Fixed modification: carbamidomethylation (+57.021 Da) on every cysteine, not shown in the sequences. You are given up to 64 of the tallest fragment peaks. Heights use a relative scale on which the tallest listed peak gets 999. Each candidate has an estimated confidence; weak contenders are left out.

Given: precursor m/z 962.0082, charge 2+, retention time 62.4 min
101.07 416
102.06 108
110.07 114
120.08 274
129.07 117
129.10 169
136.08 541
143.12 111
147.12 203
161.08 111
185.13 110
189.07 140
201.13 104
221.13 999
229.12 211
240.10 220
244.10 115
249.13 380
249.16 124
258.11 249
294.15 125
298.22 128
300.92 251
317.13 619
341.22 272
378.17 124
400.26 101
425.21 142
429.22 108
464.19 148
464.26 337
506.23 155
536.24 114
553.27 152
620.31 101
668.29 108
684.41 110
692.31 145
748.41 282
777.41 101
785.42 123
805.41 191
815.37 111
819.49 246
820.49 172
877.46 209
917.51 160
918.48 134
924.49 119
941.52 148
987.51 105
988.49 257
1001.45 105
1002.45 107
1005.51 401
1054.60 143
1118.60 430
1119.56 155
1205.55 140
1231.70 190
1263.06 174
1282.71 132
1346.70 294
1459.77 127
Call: GMQFLDLIQEGNIGLM[Oxidation]K 0.60; or GMQFLDLIQEGNLGLM[Oxidation]K 0.30
Fragment assignments, assuming the first: 101.07 -> immonium Q, 102.06 -> immonium E, 120.08 -> immonium F, 129.10 -> y1-H2O, 147.12 -> y1, 161.08 -> a2, 189.07 -> b2, 294.15 -> y2, 317.13 -> b3, 400.26 -> y4-CH4SO, 464.19 -> b4, 464.26 -> y4, 684.41 -> y7-CH4SO, 692.31 -> b6, 748.41 -> y7, 777.41 -> a7, 805.41 -> b7, 877.46 -> y8, 918.48 -> b8, 924.49 -> y16-H2O^2, 941.52 -> y9-CH4SO, 987.51 -> y9-H2O, 988.49 -> y9-NH3, 1005.51 -> y9, 1054.60 -> y10-CH4SO, 1118.60 -> y10, 1231.70 -> y11, 1282.71 -> y12-CH4SO, 1346.70 -> y12, 1459.77 -> y13
Likely interfering peptide: TFEQIDGNEGLLDYYTLLHSHYDDWFDQYDK/4 at m/z 960.94, with 249.13 -> b2, 378.17 -> b3, 425.21 -> y3, 506.23 -> b4, 668.29 -> y5, 815.37 -> y6, 1001.45 -> y7

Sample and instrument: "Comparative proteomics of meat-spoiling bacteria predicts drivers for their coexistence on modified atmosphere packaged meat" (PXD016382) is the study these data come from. Sample details: material: bacterial cells; medium: meat simulation medium; time: exponential growth phase. Digestion was done with trypsin. Instrument: Q Exactive HF-X, HCD.